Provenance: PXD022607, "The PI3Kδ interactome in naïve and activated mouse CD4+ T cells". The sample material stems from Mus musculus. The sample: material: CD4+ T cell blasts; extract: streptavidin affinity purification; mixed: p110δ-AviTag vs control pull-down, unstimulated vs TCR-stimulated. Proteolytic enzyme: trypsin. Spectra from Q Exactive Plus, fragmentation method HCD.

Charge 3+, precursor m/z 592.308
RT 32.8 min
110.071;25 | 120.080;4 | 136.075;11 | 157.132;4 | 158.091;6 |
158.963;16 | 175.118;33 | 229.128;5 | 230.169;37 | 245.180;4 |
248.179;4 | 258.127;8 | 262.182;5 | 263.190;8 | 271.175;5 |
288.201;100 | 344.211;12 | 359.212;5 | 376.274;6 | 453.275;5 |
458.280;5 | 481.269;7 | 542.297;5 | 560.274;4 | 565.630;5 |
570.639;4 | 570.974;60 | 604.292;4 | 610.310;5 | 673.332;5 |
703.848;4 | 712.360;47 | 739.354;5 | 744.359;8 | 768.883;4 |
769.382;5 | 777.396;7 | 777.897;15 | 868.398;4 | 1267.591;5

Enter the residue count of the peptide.
The peptide has 10 residues.

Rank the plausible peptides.
[TMT6plex]-NHEEEM[Oxidation]K[TMT6plex]DLR
Probability correct: 99%

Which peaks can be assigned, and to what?
110.071 (imm H), 158.091 (y1-NH3), 175.118 (y1), 230.169 (whole tag), 271.175 (y2-NH3), 288.201 (y2), 344.211 (b1), 453.275 (a2), 481.269 (b2), 570.974 (precursor-CH4SO³⁺), 610.310 (b3), 739.354 (b4), 744.359 (b8²⁺), 868.398 (b5)

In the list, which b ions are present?
b1, b2, b3, b4, b5 and b8.

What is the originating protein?
Keratin, type I cytoskeletal 10 (KRT10, P13645, Homo sapiens), residues 286 to 295.